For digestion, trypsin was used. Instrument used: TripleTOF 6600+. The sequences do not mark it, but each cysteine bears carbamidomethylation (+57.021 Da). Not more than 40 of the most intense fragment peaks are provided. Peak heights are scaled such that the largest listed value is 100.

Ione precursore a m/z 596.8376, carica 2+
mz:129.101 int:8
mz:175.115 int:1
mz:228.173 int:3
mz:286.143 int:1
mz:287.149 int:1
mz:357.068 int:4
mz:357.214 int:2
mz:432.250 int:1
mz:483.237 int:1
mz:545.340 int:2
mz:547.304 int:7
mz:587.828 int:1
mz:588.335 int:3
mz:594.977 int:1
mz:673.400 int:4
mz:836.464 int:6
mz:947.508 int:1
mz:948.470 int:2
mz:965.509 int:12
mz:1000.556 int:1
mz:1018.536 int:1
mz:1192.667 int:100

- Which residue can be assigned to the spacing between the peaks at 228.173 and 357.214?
  The gap equals 129.041 and corresponds to glutamate (E), which has a residue mass of 129.043.

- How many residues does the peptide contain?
  Peptide length = 9 residues.

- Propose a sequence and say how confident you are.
  1. VKEYQLKER - 85%
2. VKEYQLREK - 15%
More than one peptide fits the precursor and some of the fragments.

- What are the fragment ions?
  - y4, 545.340
- y5 +Q, 673.400
- y6 +Y, 836.464
- y7 +E, 965.509
- y8^2 +K, 547.304
- b2 +VK, 228.173
- b3 +E, 357.214
- y7-17, 948.470
- b8-18, 1000.556
- parent-18^2, 587.828
- parent, 1192.667

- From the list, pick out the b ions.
  b2 and b3.

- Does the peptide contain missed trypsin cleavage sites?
  The enzyme failed to cut after K2 and K7, giving a count of 2.

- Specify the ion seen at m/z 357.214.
  m/z 357.214: b3, the first 3 residues (VKE), charge 1+.